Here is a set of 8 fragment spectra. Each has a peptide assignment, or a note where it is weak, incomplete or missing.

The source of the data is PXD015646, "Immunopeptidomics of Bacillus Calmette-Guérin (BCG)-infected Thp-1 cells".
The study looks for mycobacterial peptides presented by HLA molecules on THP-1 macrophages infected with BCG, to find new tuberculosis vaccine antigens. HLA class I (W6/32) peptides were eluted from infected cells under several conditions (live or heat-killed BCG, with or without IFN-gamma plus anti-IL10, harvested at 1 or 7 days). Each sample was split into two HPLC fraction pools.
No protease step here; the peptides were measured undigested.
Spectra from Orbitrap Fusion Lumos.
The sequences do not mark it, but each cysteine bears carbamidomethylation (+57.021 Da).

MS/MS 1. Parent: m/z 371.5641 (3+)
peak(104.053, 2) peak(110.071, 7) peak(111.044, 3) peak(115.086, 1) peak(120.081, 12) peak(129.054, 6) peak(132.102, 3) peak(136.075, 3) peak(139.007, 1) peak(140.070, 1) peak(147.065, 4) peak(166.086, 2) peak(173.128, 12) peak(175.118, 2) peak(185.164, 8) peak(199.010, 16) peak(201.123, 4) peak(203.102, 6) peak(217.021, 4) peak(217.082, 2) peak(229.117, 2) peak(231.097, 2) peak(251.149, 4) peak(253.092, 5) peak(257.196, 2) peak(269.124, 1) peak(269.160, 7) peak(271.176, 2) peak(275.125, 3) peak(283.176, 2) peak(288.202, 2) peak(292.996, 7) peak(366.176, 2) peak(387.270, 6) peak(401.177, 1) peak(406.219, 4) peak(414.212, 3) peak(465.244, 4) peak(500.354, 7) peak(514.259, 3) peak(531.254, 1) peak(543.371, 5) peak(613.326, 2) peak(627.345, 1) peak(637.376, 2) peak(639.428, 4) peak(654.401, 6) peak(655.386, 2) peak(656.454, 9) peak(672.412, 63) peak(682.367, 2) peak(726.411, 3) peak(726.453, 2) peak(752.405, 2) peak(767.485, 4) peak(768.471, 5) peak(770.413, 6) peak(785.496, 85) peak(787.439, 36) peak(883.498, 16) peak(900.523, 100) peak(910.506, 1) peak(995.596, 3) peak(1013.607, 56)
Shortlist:
* VLDERLVRL (very strong)
Assignments:
y1	132.10
a2	185.16
LD-CO internal	201.12
LD internal	229.12
y2-NH3	271.18
y2	288.20
y3	387.27
DER internal	401.18
y4	500.35
LDER internal	514.26
b5	613.33
y5-NH3	639.43
y5	656.45
b6	726.41
y6-H2O	767.49
y6-NH3	768.47
y6	785.50
y7-NH3	883.50
y7	900.52
y8-H2O	995.60
y8	1013.61

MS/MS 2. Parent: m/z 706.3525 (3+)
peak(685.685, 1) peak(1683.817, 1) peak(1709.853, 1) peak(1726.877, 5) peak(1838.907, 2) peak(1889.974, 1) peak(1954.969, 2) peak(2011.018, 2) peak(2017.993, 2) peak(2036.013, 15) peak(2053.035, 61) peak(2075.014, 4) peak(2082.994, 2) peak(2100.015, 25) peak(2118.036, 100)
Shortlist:
* KM[Oxidation]DKGEHRQERRDRPY (weak)
Assignments:
y13-NH3	1709.85
y13	1726.88
b14	1838.91

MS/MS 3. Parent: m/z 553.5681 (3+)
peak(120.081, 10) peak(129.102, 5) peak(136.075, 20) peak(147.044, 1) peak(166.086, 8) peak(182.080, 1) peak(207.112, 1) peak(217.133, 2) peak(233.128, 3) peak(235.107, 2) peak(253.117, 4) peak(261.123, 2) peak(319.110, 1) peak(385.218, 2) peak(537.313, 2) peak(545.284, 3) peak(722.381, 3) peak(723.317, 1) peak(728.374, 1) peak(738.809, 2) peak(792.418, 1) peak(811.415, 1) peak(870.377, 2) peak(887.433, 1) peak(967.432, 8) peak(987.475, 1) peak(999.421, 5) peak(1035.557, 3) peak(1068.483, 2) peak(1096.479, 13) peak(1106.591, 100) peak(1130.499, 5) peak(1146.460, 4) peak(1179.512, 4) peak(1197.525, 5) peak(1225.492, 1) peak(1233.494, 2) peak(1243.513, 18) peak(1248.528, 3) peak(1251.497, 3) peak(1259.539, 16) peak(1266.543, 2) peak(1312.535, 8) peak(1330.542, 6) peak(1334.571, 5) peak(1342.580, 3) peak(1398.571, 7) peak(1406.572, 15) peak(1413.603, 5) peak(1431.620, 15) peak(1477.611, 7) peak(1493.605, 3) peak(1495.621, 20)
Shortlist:
* YPFEARNHDEM[Oxidation]SF (very strong)
Assignments:
imm(F)	120.08
imm(Y)	136.08
y1	166.09
a2	233.13
y2-H2O	235.11
y2	253.12
b2	261.12
b9	1130.50
y10-H2O	1233.49
y10	1251.50
b10	1259.54
y11-CH4SO	1334.57
b11-CH4SO	1342.58
y11	1398.57
b11	1406.57
y12-CH4SO	1431.62
y12-H2O	1477.61
b12	1493.61
y12	1495.62

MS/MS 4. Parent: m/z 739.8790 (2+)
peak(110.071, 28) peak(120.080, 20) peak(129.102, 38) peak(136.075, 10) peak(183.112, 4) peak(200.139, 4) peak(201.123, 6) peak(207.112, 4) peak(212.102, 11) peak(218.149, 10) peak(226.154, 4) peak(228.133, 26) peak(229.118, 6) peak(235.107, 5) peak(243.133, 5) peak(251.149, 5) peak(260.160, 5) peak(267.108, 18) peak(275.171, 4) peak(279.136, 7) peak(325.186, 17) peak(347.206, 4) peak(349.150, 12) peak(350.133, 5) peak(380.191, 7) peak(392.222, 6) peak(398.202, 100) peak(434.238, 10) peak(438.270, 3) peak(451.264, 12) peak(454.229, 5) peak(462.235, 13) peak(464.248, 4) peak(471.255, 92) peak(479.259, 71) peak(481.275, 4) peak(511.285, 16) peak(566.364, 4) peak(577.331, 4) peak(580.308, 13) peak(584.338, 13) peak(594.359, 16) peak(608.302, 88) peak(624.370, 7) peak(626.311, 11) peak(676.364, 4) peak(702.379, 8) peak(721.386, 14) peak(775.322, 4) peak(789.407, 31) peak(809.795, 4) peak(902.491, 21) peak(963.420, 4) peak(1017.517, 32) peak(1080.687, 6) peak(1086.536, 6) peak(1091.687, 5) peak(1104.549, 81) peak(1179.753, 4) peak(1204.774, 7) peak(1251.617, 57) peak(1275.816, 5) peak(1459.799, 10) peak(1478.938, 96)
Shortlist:
* AGVFSDLSNQELKA (very strong)
Assignments:
imm(F)	120.08
a3	200.14
y2-NH3	201.12
y2	218.15
b3	228.13
FSD internal	350.13
a5	434.24
b5	462.24
y11^2	626.31
y6	702.38
y7	789.41
y8	902.49
y9	1017.52
y10-H2O	1086.54
y10	1104.55
y11	1251.62

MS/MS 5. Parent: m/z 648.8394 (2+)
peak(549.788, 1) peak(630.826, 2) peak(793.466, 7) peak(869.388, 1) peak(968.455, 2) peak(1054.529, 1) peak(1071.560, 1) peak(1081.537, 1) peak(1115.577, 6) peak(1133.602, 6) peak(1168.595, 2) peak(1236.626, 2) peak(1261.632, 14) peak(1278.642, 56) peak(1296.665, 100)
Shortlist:
* QPYDSRRVLY (strong)
Assignments:
b9-NH3^2	549.79
y6	793.47
y8-NH3	1054.53
y8	1071.56
b9	1115.58
y9	1168.60
parent	1296.67

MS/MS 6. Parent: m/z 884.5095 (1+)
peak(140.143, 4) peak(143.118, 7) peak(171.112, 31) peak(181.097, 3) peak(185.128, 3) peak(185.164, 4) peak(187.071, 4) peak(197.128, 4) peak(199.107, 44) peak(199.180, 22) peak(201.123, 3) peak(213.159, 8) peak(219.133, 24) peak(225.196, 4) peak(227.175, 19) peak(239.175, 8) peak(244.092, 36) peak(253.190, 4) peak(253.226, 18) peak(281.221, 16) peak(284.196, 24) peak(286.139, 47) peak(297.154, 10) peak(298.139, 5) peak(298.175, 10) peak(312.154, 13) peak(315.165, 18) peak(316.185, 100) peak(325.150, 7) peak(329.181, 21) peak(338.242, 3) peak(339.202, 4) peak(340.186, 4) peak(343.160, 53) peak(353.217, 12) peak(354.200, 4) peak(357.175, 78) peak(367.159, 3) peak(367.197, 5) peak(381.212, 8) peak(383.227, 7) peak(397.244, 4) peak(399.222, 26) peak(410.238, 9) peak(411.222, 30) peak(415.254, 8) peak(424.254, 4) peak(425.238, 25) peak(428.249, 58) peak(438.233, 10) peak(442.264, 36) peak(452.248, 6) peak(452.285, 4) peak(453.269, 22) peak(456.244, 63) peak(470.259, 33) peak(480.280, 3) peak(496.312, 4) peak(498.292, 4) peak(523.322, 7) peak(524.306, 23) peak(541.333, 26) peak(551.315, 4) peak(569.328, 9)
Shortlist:
* LLGDAVPTV (very strong)
Assignments:
a2	199.18
y2-H2O	201.12
y2	219.13
b2	227.18
GDA internal	244.09
b3	284.20
LGD internal	286.14
y3-H2O	298.18
y3	316.19
GDAV internal	343.16
LGDA internal	357.18
b4-H2O	381.21
y4-H2O	397.24
b4	399.22
y4	415.25
a5	442.26
b5-H2O	452.25
b5	470.26
a6	541.33
b6-H2O	551.32
b6	569.33

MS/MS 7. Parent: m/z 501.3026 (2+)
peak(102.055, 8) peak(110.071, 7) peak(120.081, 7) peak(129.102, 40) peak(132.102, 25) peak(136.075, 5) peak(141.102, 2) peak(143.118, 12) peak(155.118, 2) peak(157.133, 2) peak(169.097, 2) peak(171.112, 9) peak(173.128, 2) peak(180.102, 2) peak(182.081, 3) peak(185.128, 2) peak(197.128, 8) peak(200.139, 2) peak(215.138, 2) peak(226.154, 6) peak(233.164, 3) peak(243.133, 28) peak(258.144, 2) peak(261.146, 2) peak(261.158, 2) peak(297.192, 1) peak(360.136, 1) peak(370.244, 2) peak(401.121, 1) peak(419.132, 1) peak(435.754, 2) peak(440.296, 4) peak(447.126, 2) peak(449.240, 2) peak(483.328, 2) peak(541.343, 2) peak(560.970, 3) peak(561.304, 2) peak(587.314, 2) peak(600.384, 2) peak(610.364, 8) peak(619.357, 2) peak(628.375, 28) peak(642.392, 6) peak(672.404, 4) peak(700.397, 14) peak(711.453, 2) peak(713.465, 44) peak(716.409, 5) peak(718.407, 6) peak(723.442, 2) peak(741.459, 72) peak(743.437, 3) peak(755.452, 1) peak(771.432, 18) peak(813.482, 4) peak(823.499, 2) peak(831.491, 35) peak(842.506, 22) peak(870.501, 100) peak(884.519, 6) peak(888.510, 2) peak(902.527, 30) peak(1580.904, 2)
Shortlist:
* VALRTSLEL (very strong)
Assignments:
imm(E)	102.06
y1	132.10
a2	143.12
AL-CO internal	157.13
b2	171.11
AL internal	185.13
y2-H2O	243.13
y2	261.15
b8^2	435.75
b4	440.30
b5	541.34
a6	600.38
b6-H2O	610.36
b6	628.38
y6-H2O	700.40
a7	713.47
y6	718.41
b7-H2O	723.44
b7	741.46
y7-H2O	813.48
y7	831.49
a8	842.51
b8	870.50
y8-H2O	884.52
y8	902.53

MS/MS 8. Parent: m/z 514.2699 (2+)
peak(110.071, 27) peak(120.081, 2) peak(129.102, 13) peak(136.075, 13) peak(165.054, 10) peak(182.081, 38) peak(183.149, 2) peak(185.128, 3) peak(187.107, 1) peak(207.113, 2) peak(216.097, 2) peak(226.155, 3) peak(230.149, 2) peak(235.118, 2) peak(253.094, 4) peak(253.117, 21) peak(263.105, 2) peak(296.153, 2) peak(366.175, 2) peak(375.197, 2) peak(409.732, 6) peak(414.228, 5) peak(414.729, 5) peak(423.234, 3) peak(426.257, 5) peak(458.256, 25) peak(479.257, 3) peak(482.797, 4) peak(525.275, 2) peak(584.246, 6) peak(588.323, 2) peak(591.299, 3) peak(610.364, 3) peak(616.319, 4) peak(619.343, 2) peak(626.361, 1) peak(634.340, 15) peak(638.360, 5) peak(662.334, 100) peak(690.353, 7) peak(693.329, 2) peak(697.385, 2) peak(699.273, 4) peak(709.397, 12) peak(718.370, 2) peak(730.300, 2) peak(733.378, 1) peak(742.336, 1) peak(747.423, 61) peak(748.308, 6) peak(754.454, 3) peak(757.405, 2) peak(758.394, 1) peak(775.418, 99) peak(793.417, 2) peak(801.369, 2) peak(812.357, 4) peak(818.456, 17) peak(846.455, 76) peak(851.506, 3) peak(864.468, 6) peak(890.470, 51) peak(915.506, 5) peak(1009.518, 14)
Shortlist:
* HPREAAIAY (very strong)
Assignments:
imm(H)	110.07
imm(Y)	136.08
y1	182.08
AI internal	185.13
b2	235.12
y2	253.12
b5^2	296.15
b8-H2O^2	414.73
PREAA internal	525.28
b5	591.30
a6	634.34
PREAAI internal	638.36
b6	662.33
a7	747.42
b7-H2O	757.41
b7-NH3	758.39
b7	775.42
y7	793.42
a8	818.46
b8	846.46
y8	890.47